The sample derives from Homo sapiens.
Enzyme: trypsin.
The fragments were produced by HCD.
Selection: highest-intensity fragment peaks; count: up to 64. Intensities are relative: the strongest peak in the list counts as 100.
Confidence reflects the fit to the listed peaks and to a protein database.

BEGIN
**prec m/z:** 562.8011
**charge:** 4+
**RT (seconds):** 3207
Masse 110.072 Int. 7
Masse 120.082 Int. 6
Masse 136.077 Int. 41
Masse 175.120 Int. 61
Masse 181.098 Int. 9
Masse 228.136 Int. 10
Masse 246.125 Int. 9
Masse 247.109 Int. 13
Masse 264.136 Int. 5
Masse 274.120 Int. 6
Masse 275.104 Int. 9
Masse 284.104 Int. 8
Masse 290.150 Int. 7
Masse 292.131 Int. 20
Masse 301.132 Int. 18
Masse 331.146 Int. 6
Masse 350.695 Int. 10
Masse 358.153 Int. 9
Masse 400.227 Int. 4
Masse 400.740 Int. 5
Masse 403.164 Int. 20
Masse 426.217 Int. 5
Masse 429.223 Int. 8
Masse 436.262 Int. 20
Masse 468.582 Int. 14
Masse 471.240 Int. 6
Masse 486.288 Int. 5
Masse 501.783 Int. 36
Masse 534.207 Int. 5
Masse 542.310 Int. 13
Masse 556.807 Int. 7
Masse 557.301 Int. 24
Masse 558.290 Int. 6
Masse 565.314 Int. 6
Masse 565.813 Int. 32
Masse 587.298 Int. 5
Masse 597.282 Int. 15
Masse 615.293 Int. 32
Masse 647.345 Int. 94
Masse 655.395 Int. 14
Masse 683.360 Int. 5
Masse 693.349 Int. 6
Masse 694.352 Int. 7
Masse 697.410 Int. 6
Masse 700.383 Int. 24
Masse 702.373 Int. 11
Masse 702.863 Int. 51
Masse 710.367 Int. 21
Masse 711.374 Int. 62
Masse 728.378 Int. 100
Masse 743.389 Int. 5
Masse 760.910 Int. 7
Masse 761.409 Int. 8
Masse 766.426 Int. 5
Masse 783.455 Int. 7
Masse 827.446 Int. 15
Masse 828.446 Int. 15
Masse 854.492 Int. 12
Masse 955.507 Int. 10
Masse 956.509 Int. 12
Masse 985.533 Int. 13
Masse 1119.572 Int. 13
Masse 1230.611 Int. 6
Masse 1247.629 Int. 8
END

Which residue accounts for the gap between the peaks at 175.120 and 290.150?
For a gap of 115.030, the match is aspartate (D), with residue mass 115.027.

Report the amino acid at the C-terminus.
Residue: arginine (R).

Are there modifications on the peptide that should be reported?
Modifications to report: none.

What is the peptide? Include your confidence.
* YHGLSGLVQYQMAQLLRDR, probability 99%

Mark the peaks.
y1 at 175.120; y2 at 290.150; y6 2+ at 400.740; y7 2+ at 436.262; y8 2+ at 501.783; y9 2+ at 565.813; y10 2+ at 647.345; y11 2+ at 711.374; y12 2+ at 760.910; b2 at 301.132; b3 at 358.153; b4 at 471.240; b6 at 615.293; b7 at 728.378; b8 at 827.446; b9 at 955.507; y3-NH3 at 429.223; y4-NH3 at 542.310; y5-NH3 at 655.395; y6-NH3 at 783.455; y7-NH3 at 854.492; y8-NH3 at 985.533; y9-H2O 2+ at 556.807; y9-NH3 2+ at 557.301; y11-H2O 2+ at 702.373; y11-NH3 2+ at 702.863; b6-H2O at 597.282; b7-H2O at 710.367; a6 at 587.298; a7 at 700.383; int(VQ) at 228.136; int(QY-CO) at 264.136; int(QY) at 292.131; int(QMA) at 331.146; Imm-H at 110.072; Imm-Y at 136.077; y12 2+ isotope at 761.409; b8 isotope at 828.446